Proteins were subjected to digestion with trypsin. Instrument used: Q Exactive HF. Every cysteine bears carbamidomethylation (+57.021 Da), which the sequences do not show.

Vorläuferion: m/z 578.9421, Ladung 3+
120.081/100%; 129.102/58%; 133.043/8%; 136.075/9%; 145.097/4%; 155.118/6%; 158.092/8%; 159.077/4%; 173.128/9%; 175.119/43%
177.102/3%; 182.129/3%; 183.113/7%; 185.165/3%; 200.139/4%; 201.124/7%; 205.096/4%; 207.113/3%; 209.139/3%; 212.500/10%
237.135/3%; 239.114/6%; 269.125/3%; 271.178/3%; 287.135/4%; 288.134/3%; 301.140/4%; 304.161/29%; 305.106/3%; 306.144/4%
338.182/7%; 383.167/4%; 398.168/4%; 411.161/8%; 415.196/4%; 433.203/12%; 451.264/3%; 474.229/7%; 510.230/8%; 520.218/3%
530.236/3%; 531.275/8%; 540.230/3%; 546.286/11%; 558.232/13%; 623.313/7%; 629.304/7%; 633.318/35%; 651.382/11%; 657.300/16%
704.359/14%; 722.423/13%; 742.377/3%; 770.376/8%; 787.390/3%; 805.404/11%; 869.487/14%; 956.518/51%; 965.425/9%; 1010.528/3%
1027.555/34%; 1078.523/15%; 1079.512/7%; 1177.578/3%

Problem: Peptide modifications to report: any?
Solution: The answer is no.

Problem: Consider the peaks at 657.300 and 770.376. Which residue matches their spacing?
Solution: A difference of 113.076 is observed; it matches leucine or isoleucine (L/I), residue mass 113.084.

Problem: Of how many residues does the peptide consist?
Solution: 15 amino acid residues.

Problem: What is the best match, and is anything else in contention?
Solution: FGDTHVLCTASLEER 0.98

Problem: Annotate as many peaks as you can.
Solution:
175.119 y1
304.161 y2
433.203 y3
546.286 y4
633.318 y5
704.359 y6
805.404 y7
965.425 y8
1078.523 y9
1177.578 y10
205.096 b2
558.232 b5
657.300 b6
770.376 b7
158.092 y1-NH3
287.135 y2-NH3
415.196 y3-H2O
787.390 y7-H2O
177.102 a2
530.236 a5
629.304 a6
159.077 int AS
173.128 int SL-CO
183.113 int SL-H2O
201.124 int SL
209.139 int HV-CO
237.135 int HV
239.114 int TH
338.182 int THV
411.161 int GDTH
451.264 int THVL
120.081 F immonium
133.043 C(cam) immonium